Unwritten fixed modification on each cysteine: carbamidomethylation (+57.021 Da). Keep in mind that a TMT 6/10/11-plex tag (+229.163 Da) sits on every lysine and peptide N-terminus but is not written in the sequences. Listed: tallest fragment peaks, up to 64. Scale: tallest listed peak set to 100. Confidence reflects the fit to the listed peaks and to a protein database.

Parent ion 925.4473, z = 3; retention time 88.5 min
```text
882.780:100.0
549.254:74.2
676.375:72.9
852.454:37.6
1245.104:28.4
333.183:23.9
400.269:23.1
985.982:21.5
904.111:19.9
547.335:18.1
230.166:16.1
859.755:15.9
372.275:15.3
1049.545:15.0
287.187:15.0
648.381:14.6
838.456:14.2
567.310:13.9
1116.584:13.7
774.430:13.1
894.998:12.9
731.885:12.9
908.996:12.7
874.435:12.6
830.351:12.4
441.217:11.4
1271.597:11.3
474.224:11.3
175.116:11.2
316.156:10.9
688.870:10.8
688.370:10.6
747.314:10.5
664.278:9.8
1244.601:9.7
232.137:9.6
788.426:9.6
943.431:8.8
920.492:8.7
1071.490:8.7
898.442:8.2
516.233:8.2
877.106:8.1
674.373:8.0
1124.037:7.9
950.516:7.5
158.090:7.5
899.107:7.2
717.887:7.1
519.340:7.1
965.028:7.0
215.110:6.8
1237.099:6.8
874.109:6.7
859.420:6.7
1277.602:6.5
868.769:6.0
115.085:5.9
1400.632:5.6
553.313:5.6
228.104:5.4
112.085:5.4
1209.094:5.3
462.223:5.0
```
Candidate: GIFEPFGRIESIQLM[Oxidation]M[Oxidation]DSETGR
Confidence: 99%
Mods: oxidation on M15 and oxidation on M16
Theoretical neutral mass: 2773.3618 Da
Error: -15.0 ppm
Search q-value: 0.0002
From protein: RNA-binding protein 39 (Rbm39, Q8VH51)
Position in protein: 268-289
Species: Mus musculus
Residues whose order the peaks leave open: P5-F6, G7-R8, I9-E10
Identified fragments:
- 175.116: y1
- 232.137: y2
- 333.183: y3
- 462.223: y4
- 549.254: y5
- 664.278: y6
- 287.187: b1
- 400.269: b2
- 547.335: b3
- 676.375: b4
- 920.492: b6
- 567.310: b8++
- 688.370: b10++
- 731.885: b11++
- 788.426: b12++
- 852.454: b13++
- 908.996: b14++
- 158.090: y1-NH3
- 215.110: y2-NH3
- 316.156: y3-NH3
- 747.314: y7-CH4SO
- 1116.584: b8-NH3
- 372.275: a2
- 519.340: a3
- 648.381: a4
- 904.111: precursor-CH4SO+++
- 112.085: immonium R-NH3
- 230.166: whole tag
- 688.870: b10++ 13C

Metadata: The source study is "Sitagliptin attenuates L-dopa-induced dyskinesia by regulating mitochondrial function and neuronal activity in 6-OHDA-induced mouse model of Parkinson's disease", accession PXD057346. The sample originates from Mus musculus. Conditions of this sample: run type: fraction series; material: striatum; mixed conditions: vehicle + L-dopa and sitagliptin + L-dopa; fraction: fraction 11. Peptides were produced with trypsin as the protease. Mass spectrometer: Orbitrap Exploris 240. Fragmentation method: HCD.